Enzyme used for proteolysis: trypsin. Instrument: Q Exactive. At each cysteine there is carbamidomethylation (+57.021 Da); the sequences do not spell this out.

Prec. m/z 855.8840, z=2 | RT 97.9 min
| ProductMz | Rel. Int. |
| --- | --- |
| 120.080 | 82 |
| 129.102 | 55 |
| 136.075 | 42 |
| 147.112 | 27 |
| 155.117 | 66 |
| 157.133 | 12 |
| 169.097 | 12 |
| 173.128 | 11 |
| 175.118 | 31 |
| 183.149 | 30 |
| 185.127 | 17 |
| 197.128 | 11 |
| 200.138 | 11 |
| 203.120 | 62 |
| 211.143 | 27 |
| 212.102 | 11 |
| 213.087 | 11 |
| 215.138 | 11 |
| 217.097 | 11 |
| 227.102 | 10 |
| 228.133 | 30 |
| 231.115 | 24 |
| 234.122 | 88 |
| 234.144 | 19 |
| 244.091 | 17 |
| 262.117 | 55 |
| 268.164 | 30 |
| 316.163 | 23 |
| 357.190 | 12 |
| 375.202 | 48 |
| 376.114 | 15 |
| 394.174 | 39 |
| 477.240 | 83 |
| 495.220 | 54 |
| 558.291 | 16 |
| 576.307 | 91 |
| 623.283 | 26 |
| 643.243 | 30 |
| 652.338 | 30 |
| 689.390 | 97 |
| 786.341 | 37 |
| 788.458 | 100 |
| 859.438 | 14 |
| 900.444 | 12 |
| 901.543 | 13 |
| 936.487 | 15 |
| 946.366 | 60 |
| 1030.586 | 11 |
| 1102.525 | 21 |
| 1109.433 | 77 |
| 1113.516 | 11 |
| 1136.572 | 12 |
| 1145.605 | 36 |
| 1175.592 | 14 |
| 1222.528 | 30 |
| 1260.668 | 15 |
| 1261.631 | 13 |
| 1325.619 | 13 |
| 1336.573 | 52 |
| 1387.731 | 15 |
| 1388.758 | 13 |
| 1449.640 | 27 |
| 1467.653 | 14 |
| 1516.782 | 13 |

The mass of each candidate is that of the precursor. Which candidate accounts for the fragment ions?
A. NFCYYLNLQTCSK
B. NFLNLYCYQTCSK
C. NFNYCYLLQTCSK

B, which is NFLNLYCYQTCSK.

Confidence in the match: 99%
Identified fragments:
imm F: 120.080
y1-H2O: 129.102
imm Y: 136.075
y1: 147.112
a2: 234.122
y2: 234.144
b2: 262.117
b3-H2O: 357.190
b3: 375.202
y3: 394.174
y4: 495.220
y5: 623.283
y6: 786.341
y7: 946.366
y8: 1109.433
y9: 1222.528
y10: 1336.573
y11: 1449.640